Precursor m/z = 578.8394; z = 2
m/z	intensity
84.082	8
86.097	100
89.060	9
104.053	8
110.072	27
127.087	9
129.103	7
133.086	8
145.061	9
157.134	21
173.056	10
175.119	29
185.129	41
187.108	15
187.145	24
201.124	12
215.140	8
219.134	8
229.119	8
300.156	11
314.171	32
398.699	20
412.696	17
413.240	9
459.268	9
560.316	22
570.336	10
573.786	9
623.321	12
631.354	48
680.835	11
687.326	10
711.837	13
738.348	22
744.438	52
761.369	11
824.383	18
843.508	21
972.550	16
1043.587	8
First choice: IAEVLATAVNR (confidence 0.99)
Modified residues: none
Calculated mass: 1155.6612 Da
Source protein: 4-hydroxy-tetrahydrodipicolinate reductase (dapB, A0A0S4KP47)
Order taken from the database: A8-N10
Assignments:
  86.10 Imm-L/I
  157.13 a2
  175.12 y1
  185.13 b2
  201.12 int. EV-CO
  229.12 int. EV
  300.16 int. AEV
  314.17 b3
  413.24 b4
  459.27 y4
  560.32 y5
  631.35 y6
  744.44 y7
  843.51 y8
  972.55 y9
  1043.59 y10

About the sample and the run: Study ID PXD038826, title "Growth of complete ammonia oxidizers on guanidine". Taxon: Candidatus Nitrospira inopinata. The digesting enzyme was trypsin. Instrument used: Q Exactive HF. Fragmentation used: HCD.